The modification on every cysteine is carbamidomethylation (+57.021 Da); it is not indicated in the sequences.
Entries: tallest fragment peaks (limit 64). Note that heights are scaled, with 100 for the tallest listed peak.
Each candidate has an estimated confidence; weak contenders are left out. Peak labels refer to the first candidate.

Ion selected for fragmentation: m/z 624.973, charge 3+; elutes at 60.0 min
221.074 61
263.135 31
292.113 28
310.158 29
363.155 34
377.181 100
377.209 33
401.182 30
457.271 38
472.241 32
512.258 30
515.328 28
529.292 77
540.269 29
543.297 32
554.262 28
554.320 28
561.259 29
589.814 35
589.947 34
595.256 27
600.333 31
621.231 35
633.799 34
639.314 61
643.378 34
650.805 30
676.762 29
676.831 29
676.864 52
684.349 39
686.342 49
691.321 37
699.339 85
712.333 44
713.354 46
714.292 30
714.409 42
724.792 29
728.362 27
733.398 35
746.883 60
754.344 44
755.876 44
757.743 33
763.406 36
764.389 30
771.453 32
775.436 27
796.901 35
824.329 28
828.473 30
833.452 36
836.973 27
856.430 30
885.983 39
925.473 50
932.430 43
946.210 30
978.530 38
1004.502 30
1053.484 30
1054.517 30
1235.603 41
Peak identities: 221.074 -> y2 +N[Deamidated]S, 292.113 -> y3 +A, 363.155 -> y4 +A, 263.135 -> b2 +VY, 377.181 -> b3 +N, 639.314 -> b5 +YV, 754.344 -> b6 +D, 1053.484 -> b8 +WI, 699.339 -> b11(2+) +KDT, 755.876 -> b12(2+) +I, 746.883 -> b12-18(2+), 401.182 -> int VDW
Putative peptide: VYNYVDWIKDTIAAN[Deamidated]S
Chance of being right: 90%
Competing matches: n/a
Chemical formula: C86H125N19O28
Calculated mass: 1871.8941 Da
Share of listed intensity explained: 25%
Backbone bonds with an ion: 9 of 15
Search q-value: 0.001
Order not fixed by the main ion series: V1-Y2, Y4-V5, W7-I8, K9-T11, N15-S16

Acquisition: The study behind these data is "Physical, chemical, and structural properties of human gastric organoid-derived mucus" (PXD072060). Species in the dataset: Homo sapiens and Sus scrofa domesticus. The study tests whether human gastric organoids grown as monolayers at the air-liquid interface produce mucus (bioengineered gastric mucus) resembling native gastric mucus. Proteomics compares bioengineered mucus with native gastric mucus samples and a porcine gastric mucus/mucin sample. Digestion of the proteins employed trypsin. Recorded on Bruker Daltonics timsTOF series.